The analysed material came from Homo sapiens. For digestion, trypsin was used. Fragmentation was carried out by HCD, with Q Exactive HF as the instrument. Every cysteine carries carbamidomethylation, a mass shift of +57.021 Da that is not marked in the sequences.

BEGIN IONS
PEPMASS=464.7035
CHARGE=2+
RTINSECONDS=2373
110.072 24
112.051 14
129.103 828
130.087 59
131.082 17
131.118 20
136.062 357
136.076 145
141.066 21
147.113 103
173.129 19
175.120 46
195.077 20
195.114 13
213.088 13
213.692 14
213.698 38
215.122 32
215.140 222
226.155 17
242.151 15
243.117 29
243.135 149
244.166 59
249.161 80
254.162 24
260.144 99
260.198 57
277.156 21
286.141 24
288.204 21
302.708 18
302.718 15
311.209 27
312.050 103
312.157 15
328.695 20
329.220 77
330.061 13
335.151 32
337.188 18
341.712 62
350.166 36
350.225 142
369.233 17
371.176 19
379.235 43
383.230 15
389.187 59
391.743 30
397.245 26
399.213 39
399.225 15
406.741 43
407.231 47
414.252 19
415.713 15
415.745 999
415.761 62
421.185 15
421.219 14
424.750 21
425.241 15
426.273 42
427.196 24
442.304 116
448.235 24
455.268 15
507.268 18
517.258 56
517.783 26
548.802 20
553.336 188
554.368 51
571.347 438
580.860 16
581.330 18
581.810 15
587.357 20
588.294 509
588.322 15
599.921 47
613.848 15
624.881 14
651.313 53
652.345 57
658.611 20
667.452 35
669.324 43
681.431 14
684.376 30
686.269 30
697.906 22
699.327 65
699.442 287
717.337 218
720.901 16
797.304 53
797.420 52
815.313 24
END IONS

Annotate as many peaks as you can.
175.120 [y1 +R], 335.151 [y2 +C], 448.235 [y3 +L], 686.269 [y5 +AS[Phospho]], 815.313 [y6 +E], 243.135 [b2 +IE], 517.258 [y4-H3PO4], 588.294 [y5-H3PO4], 717.337 [y6-H3PO4], 797.304 [y6-H2O], 215.140 [a2], 415.713 [p-H3PO4^2+]

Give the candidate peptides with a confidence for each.
IEAS[Phospho]LCR - 0.99

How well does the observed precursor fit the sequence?
Calculated m/z 464.7015 implies an error of +4.2 ppm.

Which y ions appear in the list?
y1, y2, y3, y5 and y6.

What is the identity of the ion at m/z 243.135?
Identity of m/z 243.135: b2 - the first 2 residues (IE), charge 1+.

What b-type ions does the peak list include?
b2.